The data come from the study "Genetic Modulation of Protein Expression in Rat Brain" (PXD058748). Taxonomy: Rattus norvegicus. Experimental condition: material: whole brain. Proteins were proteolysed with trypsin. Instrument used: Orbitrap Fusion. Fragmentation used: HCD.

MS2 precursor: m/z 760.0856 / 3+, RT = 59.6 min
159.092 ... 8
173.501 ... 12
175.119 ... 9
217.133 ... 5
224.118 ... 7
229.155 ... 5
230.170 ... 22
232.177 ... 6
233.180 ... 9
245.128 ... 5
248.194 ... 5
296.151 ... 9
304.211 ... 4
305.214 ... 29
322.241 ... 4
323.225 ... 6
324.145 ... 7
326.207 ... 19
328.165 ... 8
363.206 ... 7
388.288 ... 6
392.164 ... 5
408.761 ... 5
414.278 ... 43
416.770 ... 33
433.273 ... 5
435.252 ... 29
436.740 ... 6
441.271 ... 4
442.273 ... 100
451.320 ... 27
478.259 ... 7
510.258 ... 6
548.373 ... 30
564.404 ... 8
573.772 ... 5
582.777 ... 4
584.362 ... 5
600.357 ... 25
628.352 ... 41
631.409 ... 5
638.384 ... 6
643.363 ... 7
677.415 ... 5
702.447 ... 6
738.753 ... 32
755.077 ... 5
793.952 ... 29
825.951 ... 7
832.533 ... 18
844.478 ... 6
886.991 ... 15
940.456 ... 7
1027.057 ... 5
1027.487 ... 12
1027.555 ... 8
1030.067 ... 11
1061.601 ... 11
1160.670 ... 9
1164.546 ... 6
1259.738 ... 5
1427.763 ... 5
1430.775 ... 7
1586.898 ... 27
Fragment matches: 451.320 -> y1 +K[TMTpro], 548.373 -> y2 +P, 832.533 -> y5 +AGR, 416.770 -> y5++, 1061.601 -> y7 +ND, 1160.670 -> y8 +V, 1259.738 -> y9 +V, 825.951 -> y12++ +PFM[Oxidation], 442.273 -> b1 +[TMTpro]-H, 628.352 -> b2 +W, 363.206 -> b3++ +P, 436.740 -> b4++ +F, 510.258 -> b5++ +M[Oxidation], 1586.898 -> y12-CH4SO, 793.952 -> y12-CH4SO++, 414.278 -> a1, 600.357 -> a2, 738.753 -> p-CH4SO+++, 217.133 -> int PF-CO, 245.128 -> int PF, 392.164 -> int PFM[Oxidation], 159.092 -> immonium W, 305.214 -> tag ion
Candidate: [TMTpro]-HWPFM[Oxidation]VVNDAGRPK[TMTpro] [0.99]
Modified residues: a TMTpro tag on the N-terminus, oxidation on M5 and a TMTpro tag on K14; Elemental formula: C92[13C]14H162N24[15N]4O25S; Bonds covered: 10 of 13